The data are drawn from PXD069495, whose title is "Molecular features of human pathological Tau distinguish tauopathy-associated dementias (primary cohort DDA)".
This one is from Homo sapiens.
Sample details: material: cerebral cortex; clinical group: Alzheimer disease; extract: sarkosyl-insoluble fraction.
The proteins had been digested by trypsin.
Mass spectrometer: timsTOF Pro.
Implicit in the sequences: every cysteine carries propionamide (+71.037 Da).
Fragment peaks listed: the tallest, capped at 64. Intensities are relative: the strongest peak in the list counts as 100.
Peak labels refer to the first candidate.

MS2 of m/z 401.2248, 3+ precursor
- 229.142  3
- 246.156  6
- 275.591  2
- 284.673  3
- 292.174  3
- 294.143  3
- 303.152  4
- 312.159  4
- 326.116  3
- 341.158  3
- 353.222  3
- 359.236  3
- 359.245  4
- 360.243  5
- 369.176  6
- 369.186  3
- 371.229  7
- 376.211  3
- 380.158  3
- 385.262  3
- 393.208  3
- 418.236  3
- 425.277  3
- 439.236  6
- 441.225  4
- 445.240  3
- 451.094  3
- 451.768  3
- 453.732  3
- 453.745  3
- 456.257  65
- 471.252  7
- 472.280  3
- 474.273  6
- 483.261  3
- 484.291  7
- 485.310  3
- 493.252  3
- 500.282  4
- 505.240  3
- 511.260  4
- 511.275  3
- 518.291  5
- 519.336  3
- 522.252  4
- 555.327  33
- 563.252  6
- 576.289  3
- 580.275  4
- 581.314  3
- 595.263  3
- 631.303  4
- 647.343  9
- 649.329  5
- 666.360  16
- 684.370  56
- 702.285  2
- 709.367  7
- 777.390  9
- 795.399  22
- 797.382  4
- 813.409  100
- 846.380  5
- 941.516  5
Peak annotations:
- y2, 246.16
- y3, 359.24
- int(LKE), 371.23
- y4-17, 439.24
- y4, 456.26
- y8^2, 471.25
- b4-18, 500.28
- b4, 518.29
- y5, 555.33
- b5, 647.34
- y6-18, 666.36
- y6, 684.37
- y7-18, 795.40
- y7, 813.41
- y8, 941.52
Suggested sequence: FLKEEVN[Ammonia-loss]IAR - more likely than not
Observed mass: 1200.653 Da